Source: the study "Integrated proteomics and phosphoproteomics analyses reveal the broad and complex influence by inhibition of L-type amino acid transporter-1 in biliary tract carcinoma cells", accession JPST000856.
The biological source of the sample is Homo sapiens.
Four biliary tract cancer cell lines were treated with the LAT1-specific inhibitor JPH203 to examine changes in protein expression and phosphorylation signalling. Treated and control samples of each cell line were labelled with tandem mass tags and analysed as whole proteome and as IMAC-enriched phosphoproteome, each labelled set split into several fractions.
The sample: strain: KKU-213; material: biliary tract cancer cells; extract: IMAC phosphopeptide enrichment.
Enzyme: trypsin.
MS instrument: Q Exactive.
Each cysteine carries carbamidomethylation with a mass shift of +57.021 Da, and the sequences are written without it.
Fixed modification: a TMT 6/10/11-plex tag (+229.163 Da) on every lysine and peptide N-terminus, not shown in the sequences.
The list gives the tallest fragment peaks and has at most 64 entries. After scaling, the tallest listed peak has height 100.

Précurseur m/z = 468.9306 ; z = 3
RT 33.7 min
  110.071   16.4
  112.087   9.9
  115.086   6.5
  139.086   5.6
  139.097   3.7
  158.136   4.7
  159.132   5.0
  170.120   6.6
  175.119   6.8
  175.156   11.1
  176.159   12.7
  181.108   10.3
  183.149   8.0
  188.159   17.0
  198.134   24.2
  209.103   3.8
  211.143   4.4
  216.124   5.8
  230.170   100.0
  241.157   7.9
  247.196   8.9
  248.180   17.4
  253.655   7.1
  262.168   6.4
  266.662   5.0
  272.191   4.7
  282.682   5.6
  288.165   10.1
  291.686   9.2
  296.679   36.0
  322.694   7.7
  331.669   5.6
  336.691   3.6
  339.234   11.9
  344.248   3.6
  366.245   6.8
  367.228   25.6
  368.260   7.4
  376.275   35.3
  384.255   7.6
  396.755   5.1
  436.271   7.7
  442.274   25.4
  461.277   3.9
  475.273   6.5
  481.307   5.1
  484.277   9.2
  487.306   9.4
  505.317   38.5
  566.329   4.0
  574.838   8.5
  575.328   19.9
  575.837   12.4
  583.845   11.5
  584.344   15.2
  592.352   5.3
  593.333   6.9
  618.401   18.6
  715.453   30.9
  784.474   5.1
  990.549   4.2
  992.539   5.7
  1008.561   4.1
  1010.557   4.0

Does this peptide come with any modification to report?
Yes, it is modified: phosphorylation on S3.

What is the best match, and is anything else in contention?
HRS[Phospho]PLEK
ID confidence: confident

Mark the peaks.
376.275,y1+
505.317,y2+
618.401,y3+
715.453,y4+
367.228,b1+
262.168,b2++
487.306,y2-H2O+
784.474,y5-H3PO4+
253.655,b2-NH3++
592.352,b3-H3PO4+
296.679,b3-H3PO4++
339.234,a1+
436.271,parent-H3PO4+++
110.071,immonium H
112.087,immonium R-NH3
230.170,intact tag

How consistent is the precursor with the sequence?
A theoretical m/z of 468.9303 puts the error at +0.6 ppm.

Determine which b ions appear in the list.
b1 and b2.